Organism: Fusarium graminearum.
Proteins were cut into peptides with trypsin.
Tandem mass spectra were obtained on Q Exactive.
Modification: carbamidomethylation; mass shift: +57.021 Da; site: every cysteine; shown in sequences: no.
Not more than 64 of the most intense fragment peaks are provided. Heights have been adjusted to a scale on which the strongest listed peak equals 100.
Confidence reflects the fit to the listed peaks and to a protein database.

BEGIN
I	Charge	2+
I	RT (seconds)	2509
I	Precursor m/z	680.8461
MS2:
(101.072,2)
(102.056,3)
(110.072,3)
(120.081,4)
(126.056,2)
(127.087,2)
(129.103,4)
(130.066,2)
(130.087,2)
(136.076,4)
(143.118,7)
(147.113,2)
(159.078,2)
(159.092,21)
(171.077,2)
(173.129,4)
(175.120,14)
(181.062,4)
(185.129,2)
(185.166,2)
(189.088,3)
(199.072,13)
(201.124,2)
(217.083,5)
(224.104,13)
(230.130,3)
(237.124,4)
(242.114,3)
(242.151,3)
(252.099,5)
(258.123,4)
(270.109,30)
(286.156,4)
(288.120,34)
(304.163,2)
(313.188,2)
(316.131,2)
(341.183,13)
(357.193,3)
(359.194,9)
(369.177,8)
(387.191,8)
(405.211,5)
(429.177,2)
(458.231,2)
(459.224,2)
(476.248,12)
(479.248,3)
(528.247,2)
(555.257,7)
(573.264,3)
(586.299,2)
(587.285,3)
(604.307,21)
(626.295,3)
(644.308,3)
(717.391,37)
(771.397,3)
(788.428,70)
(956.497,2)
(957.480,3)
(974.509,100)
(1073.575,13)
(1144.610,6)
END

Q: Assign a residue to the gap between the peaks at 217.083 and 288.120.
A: The spacing of 71.037 matches alanine (A), whose residue mass is 71.037.

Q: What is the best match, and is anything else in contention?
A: ESAVWALQATER, high, 99%

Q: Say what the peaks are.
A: y8 (974.509), y7 (788.428), y6 (717.391), b3 (288.120), b3-H2O (270.109), imm W (159.092), y5 (604.307), y1 (175.120), y9 (1073.575), b2-H2O (199.072), y4 (476.248), a4 (359.194), b4-H2O (369.177), b4 (387.191), b5-H2O (555.257), y10 (1144.610), y3 (405.211), b2 (217.083), y2-H2O (286.156), int(WA) (258.123), a1 (102.056), a2 (189.088), int(AVW) (357.193), b5 (573.264), y7-NH3 (771.397), b6 (644.308), y5-NH3 (587.285), int(WA-CO) (230.130), int(LQ) (242.151), y8-NH3 (957.480), b6-H2O (626.295), y8-NH3++ (479.248), imm Q (101.072), int(ALQ) (313.188), y4-NH3 (459.224), int(AL) (185.129), int(SA) (159.078), y5-H2O (586.299), y2 (304.163)